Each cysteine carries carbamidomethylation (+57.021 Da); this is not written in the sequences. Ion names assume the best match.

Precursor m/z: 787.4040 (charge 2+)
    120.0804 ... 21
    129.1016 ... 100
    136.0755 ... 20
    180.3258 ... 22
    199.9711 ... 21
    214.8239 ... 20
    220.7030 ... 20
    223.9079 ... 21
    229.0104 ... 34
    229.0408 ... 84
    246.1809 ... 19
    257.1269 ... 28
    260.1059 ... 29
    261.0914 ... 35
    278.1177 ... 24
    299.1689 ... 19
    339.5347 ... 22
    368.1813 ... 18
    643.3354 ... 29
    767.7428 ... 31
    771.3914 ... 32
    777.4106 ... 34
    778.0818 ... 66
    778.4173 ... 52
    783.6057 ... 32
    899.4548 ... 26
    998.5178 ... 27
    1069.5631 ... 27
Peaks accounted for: y2 +QM 278.1177 | b6 643.3354 | b7 +Q 771.3914 | b8 +Q 899.4548 | b9 +V 998.5178 | b10 +A 1069.5631 | y2-H2O 260.1059 | y2-NH3 261.0914 | int. QVA 299.1689
Suggested sequence: KDSAIQQQVANLQM 90%
PTMs: none | Precursor error: +0.3 ppm | Matched intensity: 27% | Backbone bonds with an ion: 6 of 13 | Species: Homo sapiens | Stretches of unproven order: K1-Q6, N11-L12, Q13-M14

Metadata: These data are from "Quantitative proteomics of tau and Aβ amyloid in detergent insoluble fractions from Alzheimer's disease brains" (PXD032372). Sample from Homo sapiens. Recorded for this sample: material: frontal cortex; clinical group: Alzheimer's disease. Proteins were digested with Lys-N. Instrument used: Orbitrap Eclipse. Fragmentation used: HCD.